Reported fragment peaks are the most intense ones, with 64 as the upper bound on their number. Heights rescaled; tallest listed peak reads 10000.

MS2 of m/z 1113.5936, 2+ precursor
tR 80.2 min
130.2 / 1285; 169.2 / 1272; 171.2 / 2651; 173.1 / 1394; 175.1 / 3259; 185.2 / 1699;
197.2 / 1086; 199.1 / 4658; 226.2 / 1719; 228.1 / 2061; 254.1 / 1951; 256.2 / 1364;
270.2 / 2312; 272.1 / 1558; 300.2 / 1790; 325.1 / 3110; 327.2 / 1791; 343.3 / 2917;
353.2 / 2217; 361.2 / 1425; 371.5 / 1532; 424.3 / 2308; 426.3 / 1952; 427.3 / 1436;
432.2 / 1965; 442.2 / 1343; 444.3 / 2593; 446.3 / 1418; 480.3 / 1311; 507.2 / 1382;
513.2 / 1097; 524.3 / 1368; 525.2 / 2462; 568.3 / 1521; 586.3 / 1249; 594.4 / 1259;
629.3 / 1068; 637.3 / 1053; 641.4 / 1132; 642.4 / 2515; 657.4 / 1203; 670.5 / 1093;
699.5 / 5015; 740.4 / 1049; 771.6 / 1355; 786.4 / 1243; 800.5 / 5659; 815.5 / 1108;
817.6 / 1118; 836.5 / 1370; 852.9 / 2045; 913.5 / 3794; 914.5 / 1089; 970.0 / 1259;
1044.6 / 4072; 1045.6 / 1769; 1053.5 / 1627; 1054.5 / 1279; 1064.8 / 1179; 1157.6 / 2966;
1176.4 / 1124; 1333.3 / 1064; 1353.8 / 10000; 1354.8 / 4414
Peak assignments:
mz,ion
175.1,y1
444.3,y4
642.4,y6
699.5,y7
800.5,y8
913.5,y9
1044.6,y10
1157.6,y11
1353.8,y13
199.1,b2
270.2,b3
442.2,b5
426.3,y4-18
353.2,b4-18
424.3,b5-18
740.4,b9-18
171.2,a2
343.3,a4
914.5,y9+i
1045.6,y10+i
1354.8,y13+i
Best hit: VVATATSGADPVIMLTGPTPATR (secure)
Modifications: none | Elemental formula: C96H164N26O32S | Calculated mass: 2225.1726 Da | Mass error: +0.0 ppm | Cleavages seen: 12 of 22 | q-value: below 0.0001 | Protein match: Acetyl-CoA acetyltransferase (MSMEG_5721, A0R466) | Observed mass: 2225.173 Da

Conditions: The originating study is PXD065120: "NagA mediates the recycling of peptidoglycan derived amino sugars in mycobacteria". Taxonomy: Mycolicibacterium smegmatis. The sample: material: whole cells; medium: Middlebrook 7H9; time: mid-exponential phase (OD600 0.8); genotype: nagA deletion mutant. Protein digestion was performed with trypsin. Recorded on Orbitrap Fusion. Fragment tolerance: 0.5 m/z.